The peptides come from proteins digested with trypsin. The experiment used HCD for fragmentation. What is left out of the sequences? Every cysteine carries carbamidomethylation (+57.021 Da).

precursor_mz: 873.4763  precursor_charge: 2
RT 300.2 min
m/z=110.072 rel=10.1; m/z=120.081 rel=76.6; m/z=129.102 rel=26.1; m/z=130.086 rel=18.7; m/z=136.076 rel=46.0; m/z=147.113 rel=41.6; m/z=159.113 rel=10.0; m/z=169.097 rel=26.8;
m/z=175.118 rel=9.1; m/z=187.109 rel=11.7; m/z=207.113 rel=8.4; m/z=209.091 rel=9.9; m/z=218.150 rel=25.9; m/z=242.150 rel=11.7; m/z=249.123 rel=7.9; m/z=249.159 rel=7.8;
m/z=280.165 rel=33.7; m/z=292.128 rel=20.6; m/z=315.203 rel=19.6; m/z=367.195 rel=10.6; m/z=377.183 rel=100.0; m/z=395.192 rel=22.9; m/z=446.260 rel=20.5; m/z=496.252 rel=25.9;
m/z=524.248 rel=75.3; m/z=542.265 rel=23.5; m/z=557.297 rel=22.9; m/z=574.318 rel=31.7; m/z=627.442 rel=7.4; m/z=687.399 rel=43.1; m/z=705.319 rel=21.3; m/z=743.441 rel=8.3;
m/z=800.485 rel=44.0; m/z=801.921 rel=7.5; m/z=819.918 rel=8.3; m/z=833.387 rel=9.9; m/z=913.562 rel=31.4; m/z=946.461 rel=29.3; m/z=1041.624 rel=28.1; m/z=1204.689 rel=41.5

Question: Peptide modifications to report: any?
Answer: Yes, it is modified: cyclisation to pyroglutamate on the N-terminus.

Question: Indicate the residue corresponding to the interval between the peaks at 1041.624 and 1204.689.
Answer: Observed 163.065, residue mass 163.063, matched to tyrosine (Y).

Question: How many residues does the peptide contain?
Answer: The peptide has 15 residues.

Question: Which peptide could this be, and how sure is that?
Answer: {"[-17.0265]-QPVSFYQLLLQEVAK": "99%"}

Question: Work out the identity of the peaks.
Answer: 120.081: immonium F | 129.102: y1-H2O | 130.086: y1-NH3 | 136.076: immonium Y | 147.113: y1 | 159.113: int(VS-CO) | 169.097: int(VS-H2O) | 187.109: int(VS) | 209.091: b2 | 218.150: y2 | 242.150: int(QL) | 280.165: a3 | 292.128: int(YQ) | 367.195: a4 | 377.183: b4-H2O | 395.192: b4 | 446.260: y4 | 524.248: b5-H2O | 542.265: b5 | 557.297: y5-NH3 | 574.318: y5 | 687.399: y6 | 705.319: b6 | 800.485: y7 | 833.387: b7 | 913.562: y8 | 946.461: b8 | 1041.624: y9 | 1204.689: y10

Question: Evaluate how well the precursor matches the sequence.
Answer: m/z calculated: 873.4773. Resulting error: -1.1 ppm.